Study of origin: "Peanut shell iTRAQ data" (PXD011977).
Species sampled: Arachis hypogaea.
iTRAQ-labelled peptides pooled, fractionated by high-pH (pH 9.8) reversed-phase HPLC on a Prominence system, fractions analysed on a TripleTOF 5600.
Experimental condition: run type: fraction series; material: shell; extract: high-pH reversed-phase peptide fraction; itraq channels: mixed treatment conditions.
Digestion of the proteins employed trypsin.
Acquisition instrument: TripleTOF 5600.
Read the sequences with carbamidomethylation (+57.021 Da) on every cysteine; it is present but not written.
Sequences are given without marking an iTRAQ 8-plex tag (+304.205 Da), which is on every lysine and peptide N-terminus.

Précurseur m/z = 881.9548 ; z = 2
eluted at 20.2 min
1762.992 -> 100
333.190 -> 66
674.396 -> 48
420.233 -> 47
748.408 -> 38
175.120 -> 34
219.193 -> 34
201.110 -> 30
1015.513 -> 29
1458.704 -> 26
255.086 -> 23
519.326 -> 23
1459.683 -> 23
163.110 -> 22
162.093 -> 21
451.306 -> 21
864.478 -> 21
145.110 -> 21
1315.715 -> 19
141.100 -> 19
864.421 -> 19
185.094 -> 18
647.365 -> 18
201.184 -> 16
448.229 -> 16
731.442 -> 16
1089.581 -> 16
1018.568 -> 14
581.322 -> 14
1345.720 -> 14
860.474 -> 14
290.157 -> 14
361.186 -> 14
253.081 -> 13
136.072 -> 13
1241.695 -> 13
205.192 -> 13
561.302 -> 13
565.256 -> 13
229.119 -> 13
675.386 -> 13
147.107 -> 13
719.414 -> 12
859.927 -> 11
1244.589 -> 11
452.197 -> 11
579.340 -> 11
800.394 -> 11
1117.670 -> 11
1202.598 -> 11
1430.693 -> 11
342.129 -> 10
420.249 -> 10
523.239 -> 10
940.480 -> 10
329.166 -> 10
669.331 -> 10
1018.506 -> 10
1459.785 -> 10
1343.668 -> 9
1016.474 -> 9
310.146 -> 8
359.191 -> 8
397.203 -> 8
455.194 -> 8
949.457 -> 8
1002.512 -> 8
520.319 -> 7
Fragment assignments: 175.120 [y1] | 333.190 [y3] | 561.302 [y5] | 674.396 [y6] | 1015.513 [y9] | 1244.589 [y11] | 1343.668 [y12] | 420.233 [b1] | 647.365 [b3] | 748.408 [b4] | 1202.598 [b8] | 1315.715 [b9] | 342.129 [internal PED]
Peptide call: DVQTPEDILN[+0.9840]ASR, secure
Theoretical neutral mass: 1761.9052 Da | Explained intensity: 28% | Cleavages seen: 9 of 12 | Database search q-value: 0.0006